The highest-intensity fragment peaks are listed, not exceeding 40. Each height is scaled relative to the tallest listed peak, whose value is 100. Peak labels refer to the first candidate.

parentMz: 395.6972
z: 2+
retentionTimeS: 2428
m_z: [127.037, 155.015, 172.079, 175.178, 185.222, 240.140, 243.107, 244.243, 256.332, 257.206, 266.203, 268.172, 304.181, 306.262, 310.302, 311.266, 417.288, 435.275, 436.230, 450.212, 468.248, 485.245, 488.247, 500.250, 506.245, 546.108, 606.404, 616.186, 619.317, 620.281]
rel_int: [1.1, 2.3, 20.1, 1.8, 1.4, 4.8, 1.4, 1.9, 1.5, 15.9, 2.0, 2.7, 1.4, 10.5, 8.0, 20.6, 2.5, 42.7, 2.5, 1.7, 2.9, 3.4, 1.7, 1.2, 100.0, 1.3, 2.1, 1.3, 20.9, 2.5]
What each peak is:
506.245  y4
619.317  y5
485.245  b5
488.247  y4-18
Sequences that fit:
#1 GNIAEMR (confidence 0.98)
Mods: none; Calculated mass: 789.3803 Da; Matched intensity: 44%; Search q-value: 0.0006; Source protein: Protein translocase subunit SecA (secA, Q6MR29); Protein positions: 97-103; Precursor neutral mass: 789.380 Da; Order not shown by the fragments: G1-N2, A4-E5, M6-R7

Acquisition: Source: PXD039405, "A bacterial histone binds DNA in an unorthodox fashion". The study tests whether the histone-fold protein Bd0055 is an abundant chromatin component in the predatory bacterium Bdellovibrio bacteriovorus. Label-free proteomics was done on whole cell extracts of attack-phase cells and on sucrose-gradient fractions (soluble top fraction versus nucleoid fraction) to measure protein abundance and nucleoid enrichment. This deposit holds whole cell extract runs and top-fraction runs, each in duplicate. Conditions of this sample: organism: Bdellovibrio bacteriovorus; material: cells; extract: sucrose gradient top fraction (soluble cytosolic proteins); method: LTQ Orbitrap Velos, CID, 120 min stepped gradient. For digestion, trypsin was used. Fragmentation technique: CID.